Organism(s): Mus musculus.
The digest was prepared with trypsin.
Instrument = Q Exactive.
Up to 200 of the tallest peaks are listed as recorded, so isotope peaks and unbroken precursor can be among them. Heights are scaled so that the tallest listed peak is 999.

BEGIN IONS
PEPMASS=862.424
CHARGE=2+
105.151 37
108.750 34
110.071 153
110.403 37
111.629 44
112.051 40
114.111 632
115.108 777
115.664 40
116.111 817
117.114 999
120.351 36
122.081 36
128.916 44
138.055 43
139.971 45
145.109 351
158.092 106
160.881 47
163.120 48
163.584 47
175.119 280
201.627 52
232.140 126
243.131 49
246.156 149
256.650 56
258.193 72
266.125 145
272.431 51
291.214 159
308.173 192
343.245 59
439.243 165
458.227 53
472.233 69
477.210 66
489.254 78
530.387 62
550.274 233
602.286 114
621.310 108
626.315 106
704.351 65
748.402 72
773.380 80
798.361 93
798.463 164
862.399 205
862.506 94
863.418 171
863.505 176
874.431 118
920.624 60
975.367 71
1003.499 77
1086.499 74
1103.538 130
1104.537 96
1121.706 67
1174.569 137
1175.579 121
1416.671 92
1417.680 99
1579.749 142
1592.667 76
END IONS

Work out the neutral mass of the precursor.
1722.833 Da, i.e. (m/z − 1.00728) × 2.

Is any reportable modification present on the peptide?
Yes - an iTRAQ 4-plex tag on the N-terminus.

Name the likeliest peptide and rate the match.
1. [iTRAQ4plex]-YNQATQTFHQWR [confident]

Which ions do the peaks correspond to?
* 175.119 = y1
* 489.254 = y3
* 626.315 = y4
* 773.380 = y5
* 874.431 = y6
* 1103.538 = y8
* 1174.569 = y9
* 1416.671 = y11
* 308.173 = b1
* 550.274 = b3
* 621.310 = b4
* 158.092 = y1-NH3
* 472.233 = y3-NH3
* 1086.499 = y8-NH3
* 704.351 = b5-H2O
* 110.071 = imm(H)
* 145.109 = cleaved tag
* 114.111 = reporter ion
* 115.108 = reporter ion
* 116.111 = reporter ion
* 117.114 = reporter ion
* 1104.537 = y8 13C
* 1175.579 = y9 13C
* 1417.680 = y11 13C

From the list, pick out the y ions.
y1, y3, y4, y5, y6, y8, y9 and y11.

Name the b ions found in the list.
b1, b3 and b4.

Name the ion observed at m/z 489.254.
m/z 489.254 represents y3, namely the last 3 residues (QWR), charge 1+.

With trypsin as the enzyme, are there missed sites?
Missed sites: 0.